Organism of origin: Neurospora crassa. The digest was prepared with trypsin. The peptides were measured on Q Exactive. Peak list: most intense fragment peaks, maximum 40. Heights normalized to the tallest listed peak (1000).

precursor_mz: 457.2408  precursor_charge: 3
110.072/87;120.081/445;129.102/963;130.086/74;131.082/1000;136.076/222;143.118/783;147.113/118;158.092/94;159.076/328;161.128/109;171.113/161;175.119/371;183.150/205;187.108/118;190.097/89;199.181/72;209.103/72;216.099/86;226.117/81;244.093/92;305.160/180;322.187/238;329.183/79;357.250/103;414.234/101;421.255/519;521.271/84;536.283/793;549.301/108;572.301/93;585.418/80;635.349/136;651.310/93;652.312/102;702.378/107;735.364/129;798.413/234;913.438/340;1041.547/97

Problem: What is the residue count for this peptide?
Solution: 12 amino acid residues.

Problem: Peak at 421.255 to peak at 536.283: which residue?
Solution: The match is aspartate (D): gap 115.028, residue mass 115.027.

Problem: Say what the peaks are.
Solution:
131.082 → a2
536.283 → y4
143.118 → int GI-CO
421.255 → y3
120.081 → immonium F
175.119 → y1
913.438 → y7
159.076 → b2
322.187 → y2
798.413 → y6
136.076 → immonium Y
305.160 → y2-NH3
171.113 → int GI
635.349 → y5
735.364 → b7
414.234 → int GIKD
1041.547 → y8
158.092 → y1-NH3
572.301 → b6
216.099 → b3
521.271 → y8++
329.183 → b4

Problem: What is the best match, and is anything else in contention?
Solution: SAGIKDYVDVFR, confident

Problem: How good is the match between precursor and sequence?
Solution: Computed m/z 457.2419, giving -2.3 ppm error.

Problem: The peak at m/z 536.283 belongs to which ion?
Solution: The peak at m/z 536.283 is y4: the last 4 residues (DVFR), charge 1+.

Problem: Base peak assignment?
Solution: The peak at m/z 131.082 is assigned to a2, which represents the first 2 residues (SA), charge 1+, minus CO.

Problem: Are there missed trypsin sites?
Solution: 1 skipped, after K5.